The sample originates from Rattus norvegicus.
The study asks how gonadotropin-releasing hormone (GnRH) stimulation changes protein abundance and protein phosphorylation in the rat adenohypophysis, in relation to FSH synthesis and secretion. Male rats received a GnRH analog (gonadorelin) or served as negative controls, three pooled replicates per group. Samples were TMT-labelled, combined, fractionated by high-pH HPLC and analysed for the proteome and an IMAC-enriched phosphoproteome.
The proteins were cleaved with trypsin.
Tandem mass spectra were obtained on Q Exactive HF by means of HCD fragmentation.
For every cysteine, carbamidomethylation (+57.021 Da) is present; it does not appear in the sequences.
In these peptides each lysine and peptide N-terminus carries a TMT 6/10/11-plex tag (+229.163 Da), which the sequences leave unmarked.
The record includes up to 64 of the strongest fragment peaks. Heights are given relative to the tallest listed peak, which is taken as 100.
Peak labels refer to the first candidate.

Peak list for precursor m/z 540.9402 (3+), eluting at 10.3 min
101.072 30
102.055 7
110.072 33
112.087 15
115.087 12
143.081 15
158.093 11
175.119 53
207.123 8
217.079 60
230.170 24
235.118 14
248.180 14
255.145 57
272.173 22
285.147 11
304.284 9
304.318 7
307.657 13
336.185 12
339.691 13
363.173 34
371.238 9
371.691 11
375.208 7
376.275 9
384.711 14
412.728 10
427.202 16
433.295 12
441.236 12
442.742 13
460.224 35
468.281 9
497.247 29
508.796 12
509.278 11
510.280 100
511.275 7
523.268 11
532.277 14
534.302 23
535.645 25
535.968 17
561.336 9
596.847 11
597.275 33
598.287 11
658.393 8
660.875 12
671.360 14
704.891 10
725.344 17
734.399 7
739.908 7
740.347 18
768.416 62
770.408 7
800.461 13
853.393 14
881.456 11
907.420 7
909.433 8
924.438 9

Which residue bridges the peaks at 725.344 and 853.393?
Spacing 128.049 -> glutamine (Q), residue mass 128.059.

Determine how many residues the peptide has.
11 residues in total.

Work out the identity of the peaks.
imm Q 101.072, imm H 110.072, imm R-NH3 112.087, y1-NH3 158.093, y1 175.119, intact tag 230.170, y2-NH3 255.145, y2 272.173, y5++ 336.185, b4++ 363.173, y3 371.238, y6++ 384.711, b5++ 427.202, b2 460.224, int(PHYV) 497.247, y4 534.302, b3 597.275, y5 671.360, b4 725.344, y6 768.416, b5 853.393

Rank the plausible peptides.
DDHQQPHYVPR
Assignment confidence: 99%

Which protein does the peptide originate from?
Protein transport protein Sec16B (Sec16b, Q75N33), residues 59 to 69.

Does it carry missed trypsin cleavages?
There are none.

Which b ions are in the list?
b2, b3, b4 and b5.